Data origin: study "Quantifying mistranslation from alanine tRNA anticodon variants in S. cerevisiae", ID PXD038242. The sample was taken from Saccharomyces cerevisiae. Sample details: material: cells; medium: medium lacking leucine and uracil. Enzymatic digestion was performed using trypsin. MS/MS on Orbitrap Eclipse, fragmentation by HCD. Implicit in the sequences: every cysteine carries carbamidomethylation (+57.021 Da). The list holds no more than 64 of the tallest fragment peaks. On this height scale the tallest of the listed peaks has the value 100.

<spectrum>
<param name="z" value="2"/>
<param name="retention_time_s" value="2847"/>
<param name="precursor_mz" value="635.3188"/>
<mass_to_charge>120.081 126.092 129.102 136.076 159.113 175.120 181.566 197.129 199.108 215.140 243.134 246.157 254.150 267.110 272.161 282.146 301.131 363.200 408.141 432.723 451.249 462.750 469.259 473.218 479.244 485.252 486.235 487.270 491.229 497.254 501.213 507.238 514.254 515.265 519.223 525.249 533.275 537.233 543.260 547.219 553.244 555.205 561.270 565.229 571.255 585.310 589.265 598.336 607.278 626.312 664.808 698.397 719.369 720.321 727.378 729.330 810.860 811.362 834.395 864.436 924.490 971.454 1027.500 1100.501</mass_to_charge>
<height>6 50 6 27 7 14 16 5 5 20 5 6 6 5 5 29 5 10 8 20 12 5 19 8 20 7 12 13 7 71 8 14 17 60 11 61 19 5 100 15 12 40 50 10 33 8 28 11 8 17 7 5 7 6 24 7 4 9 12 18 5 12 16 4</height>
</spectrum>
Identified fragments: 175.120 is y1 +R; 485.252 is y3 +FY; 598.336 is y4 +L; 727.378 is y5 +E; 864.436 is y6 +H; 432.723 is y6^2+; 1027.500 is y7 +Y; 514.254 is y7^2+; 243.134 is b2 +EI; 543.260 is b4 +YH; 525.249 is b4-H2O; 215.140 is a2; 515.265 is a4; 626.312 is precursor-H2O^2+; 120.081 is immonium F; 136.076 is immonium Y
Best hit: EIYHELFYR
P(correct): 0.99
Chemical formula: C61H84N14O16
Intensity explained: 39%
Bonds covered: 6 of 8
From protein: E3 ubiquitin-protein ligase TOM1 (TOM1, Q03280)
Position in protein: 2477-2485
Organism: Saccharomyces cerevisiae
Neutral mass: 1268.623 Da